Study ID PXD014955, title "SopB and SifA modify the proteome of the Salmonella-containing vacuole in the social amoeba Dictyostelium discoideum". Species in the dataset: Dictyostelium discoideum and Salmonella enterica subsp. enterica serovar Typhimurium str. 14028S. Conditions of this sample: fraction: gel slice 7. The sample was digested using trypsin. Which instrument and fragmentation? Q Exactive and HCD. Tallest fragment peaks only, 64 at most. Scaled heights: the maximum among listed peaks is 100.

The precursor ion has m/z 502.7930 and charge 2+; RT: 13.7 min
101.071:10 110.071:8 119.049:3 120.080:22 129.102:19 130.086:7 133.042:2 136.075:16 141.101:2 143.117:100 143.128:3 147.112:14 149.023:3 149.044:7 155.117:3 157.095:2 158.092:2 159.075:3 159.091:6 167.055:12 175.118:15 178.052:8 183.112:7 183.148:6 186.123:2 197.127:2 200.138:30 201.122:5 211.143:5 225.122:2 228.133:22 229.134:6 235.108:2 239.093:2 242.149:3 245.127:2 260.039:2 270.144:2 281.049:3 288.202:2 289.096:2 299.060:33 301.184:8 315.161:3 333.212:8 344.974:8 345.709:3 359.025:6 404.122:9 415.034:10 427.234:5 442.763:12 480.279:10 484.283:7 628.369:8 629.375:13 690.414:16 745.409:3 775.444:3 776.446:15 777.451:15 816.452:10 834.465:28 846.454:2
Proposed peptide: (+57.02)-IGSPLFSVK - fairly high, 85% / another sequence or form - very low, 15%
Modifications: carbamidomethylation on the N-terminus; Molecular formula: C47H77N11O13; Calculated mass: 1003.5702 Da; Mass error: +1.2 ppm; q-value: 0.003; Protein: Elongation factor 2 (efbA, P15112); Position in protein: 760-768; Species: Dictyostelium discoideum
Interpreted peaks:
- 120.080: F immonium
- 129.102: y1-H2O
- 130.086: y1-NH3
- 143.117: a1
- 147.112: y1
- 183.148: int. PL-CO
- 200.138: a2
- 211.143: int. PL
- 228.133: b2
- 235.108: int. FS
- 315.161: b3
- 333.212: y3
- 345.709: y6++
- 480.279: y4
- 690.414: y6
- 777.451: y7
- 816.452: y8-H2O
- 834.465: y8